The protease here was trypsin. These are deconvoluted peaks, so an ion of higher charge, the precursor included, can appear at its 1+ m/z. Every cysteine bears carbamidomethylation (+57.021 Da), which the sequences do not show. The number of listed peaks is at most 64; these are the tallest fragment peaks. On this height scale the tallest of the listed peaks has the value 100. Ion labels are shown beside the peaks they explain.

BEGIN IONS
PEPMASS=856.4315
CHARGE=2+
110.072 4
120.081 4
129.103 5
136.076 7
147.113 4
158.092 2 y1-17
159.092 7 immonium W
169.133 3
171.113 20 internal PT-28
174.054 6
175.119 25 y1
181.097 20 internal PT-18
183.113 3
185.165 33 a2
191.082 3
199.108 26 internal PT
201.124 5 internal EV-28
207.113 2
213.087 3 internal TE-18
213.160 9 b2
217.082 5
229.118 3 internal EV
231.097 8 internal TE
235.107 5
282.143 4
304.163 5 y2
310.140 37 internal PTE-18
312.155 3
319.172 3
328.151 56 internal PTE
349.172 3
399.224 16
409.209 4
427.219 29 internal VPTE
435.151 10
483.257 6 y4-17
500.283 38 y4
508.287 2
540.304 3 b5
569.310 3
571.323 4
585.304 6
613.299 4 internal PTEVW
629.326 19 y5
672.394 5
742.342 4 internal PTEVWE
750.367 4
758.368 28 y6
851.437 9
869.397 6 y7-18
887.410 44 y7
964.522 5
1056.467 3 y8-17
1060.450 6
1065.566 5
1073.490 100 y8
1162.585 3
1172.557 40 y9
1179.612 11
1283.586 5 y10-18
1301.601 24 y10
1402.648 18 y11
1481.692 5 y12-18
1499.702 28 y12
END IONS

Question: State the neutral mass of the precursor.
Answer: 1710.848 Da = 2 × (m/z − 1.00728).

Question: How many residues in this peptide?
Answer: The peptide is 14 residues long.

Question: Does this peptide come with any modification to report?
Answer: None.

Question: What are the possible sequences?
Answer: LVPTEVWEEEPVER, 99%

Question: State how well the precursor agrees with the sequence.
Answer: Error +1.2 ppm vs. calculated m/z 856.4305.

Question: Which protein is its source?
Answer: Spectrin beta chain, non-erythrocytic 1 (LOC118278469, A0A9R0E5Y1, Spodoptera frugiperda), residues 848 to 861; the same sequence is also encoded elsewhere (other genes: 2).